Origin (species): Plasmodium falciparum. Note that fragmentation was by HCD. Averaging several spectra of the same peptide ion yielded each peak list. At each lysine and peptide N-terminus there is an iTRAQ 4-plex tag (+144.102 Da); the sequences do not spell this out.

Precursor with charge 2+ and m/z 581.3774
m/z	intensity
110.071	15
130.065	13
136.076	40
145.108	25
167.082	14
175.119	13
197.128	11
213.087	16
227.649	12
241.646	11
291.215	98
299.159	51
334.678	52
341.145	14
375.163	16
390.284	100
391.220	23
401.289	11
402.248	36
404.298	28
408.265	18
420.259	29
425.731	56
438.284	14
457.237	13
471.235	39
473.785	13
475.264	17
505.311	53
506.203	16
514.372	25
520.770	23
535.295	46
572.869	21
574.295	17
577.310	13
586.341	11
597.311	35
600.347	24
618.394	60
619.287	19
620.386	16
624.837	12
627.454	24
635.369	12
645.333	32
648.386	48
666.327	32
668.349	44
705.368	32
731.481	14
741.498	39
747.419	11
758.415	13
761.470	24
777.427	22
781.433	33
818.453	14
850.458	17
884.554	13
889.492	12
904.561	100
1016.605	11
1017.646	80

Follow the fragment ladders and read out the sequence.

The precursor at m/z 581.3774, charge 2+, has a neutral mass of 1160.740 Da.

y ladder (C-terminus first), start = water + proton (19.018):
y1 175.119: +156.101 = R
y3 401.289: +226.170 = a gap consistent with L/I + L/I
y4 514.372: +113.083 = L/I
y5 627.454: +113.082 = L/I
y6 741.498: +114.044 = N
y7 904.561: +163.063 = Y
The whole peptide (MH+) lies 257.19 above the last y ion, matching L/I with the terminal +144.10

The b series is read from the N-terminus and starts from a proton (1.007):
b 535.295: +534.288 = a gap, not read here
b 648.386: +113.091 = L/I
b 761.470: +113.084 = L/I
Remainder from the last b ion to MH+ minus water: 382.27 = a gap, not read here

These singly charged ions give only part of the sequence: LYNLL[gap 226.170]R. Any L could be I.

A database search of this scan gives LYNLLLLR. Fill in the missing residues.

LL accounts for the 226.170 gap (calc. 226.168).
Its calculated mass is 1160.740 Da, and the precursor gives 1160.740.

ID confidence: firm, 99%
Identified fragments: 904.561 (y_7), 648.386 (b_4), 535.295 (b_3), 136.076 (immonium Y), 741.498 (y_6), 145.108 (intact tag), 514.372 (y_4), 761.470 (b_5), 627.454 (y_5), 572.869 (precursor-NH3^2+), 620.386 (a_4), 175.119 (y_1), 401.289 (y_3)